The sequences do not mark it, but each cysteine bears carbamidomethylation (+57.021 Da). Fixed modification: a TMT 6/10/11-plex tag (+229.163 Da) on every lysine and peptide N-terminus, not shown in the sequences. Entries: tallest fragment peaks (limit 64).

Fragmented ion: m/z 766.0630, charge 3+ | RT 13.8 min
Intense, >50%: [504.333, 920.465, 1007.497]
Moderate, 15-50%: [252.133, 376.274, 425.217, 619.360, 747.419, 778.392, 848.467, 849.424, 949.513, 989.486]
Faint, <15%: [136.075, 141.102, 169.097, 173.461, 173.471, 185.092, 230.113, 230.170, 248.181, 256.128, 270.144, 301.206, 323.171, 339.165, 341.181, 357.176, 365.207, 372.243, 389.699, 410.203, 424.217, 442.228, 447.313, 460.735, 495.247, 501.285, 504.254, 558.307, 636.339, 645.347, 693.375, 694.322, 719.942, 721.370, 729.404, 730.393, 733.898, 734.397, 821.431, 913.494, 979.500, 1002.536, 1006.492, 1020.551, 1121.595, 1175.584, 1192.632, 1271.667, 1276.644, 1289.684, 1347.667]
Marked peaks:
m/z 376.274: y1
m/z 447.313: y2
m/z 504.333: y3
m/z 619.360: y4
m/z 747.419: y5
m/z 848.467: y6
m/z 949.513: y7
m/z 1020.551: y8
m/z 1121.595: y9
m/z 1192.632: y10
m/z 1289.684: y11
m/z 645.347: y11(2+)
m/z 301.206: b1
m/z 372.243: b2
m/z 501.285: b3
m/z 558.307: b4
m/z 721.370: b5
m/z 778.392: b6
m/z 849.424: b7
m/z 920.465: b8
m/z 1007.497: b9
m/z 1175.584: b11
m/z 1276.644: b12
m/z 1347.667: b13
m/z 729.404: y5-H2O
m/z 730.393: y5-NH3
m/z 365.207: y5-H2O(2+)
m/z 1002.536: y8-H2O
m/z 1271.667: y11-H2O
m/z 636.339: y11-H2O(2+)
m/z 989.486: b9-H2O
m/z 693.375: a5
m/z 821.431: a7
m/z 979.500: a9
m/z 141.102: internal-PA-CO
m/z 169.097: internal-PA
m/z 185.092: internal-SP
m/z 230.113: internal-TQ
m/z 252.133: internal-PAT-H2O
m/z 256.128: internal-ASP
m/z 270.144: internal-PAT
m/z 341.181: internal-PATA
m/z 357.176: internal-SPAT
m/z 442.228: internal-PATAT
m/z 136.075: Imm-Y
m/z 230.170: intact tag
Peptide: AAEGYGAASPATATTQDGAK
Assignment confidence: 99%
Chemical formula: C92[13C]8H160N24[15N]2O35
Monoisotopic mass: 2295.1748 Da
Matched intensity: 86%
Bond coverage: 19 of 19
Protein's organism: Chaetomium thermophilum

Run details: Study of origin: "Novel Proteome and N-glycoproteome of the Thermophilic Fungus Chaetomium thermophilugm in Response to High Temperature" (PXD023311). This one is from Thermochaetoides thermophila. Experimental condition: strain: CGMCC 3.17990; material: mycelium; medium: CCM medium; time: 3 days growth; temperature: 30, 50 and 55 °C mixed in one TMT set; fraction: 9. Proteolytic enzyme: trypsin. The peptide ions were fragmented by HCD; the mass spectrometer was Q Exactive Plus.